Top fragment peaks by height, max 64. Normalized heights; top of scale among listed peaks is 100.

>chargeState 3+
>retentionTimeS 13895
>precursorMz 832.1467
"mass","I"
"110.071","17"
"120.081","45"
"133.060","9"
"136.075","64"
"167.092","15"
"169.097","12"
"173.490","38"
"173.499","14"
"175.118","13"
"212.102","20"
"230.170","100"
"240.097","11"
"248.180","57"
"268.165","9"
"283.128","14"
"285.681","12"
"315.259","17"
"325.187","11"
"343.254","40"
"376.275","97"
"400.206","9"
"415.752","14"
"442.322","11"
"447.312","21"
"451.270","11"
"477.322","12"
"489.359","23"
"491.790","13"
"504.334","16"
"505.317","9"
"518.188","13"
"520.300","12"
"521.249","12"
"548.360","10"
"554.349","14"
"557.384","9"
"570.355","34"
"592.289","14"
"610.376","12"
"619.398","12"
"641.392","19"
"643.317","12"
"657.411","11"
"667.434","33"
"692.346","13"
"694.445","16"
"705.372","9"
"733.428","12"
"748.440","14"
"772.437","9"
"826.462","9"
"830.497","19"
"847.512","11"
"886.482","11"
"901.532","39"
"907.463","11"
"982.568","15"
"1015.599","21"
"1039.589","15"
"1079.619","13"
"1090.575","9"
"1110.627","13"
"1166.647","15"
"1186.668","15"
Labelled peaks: 376.275 y1, 570.355 y2, 285.681 y2^2, 641.392 y3, 982.568 y6, 491.790 y6^2, 1039.589 y7, 520.300 y7^2, 1110.627 y8, 343.254 b1, 554.349 b3, 667.434 b4, 830.497 b5, 901.532 b6, 1186.668 b9, 315.259 a1, 325.187 internal-PNI, 110.071 imm(H), 136.075 imm(Y), 230.170 intact tag
Best candidate: [+229.1629]-IPNIYAIGDVVAGPMLAH[+57.0215]K[+229.1629] (prob. 90%)
Elemental formula: C109[13C]8H190N26[15N]2O29S | Calculated mass: 2493.4183 Da | Error: -0.0 ppm | Explained intensity: 47% | Bond coverage: 12 of 18 | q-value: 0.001 | Order not fixed by the main ion series: P2-N3, I7-D9, P14-L16

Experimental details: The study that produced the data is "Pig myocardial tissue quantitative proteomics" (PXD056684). Sample: Sus scrofa domesticus. Sample details: strain: Large White; material: myocardial tissue. Digestion: trypsin. Setup: Orbitrap Fusion, HCD.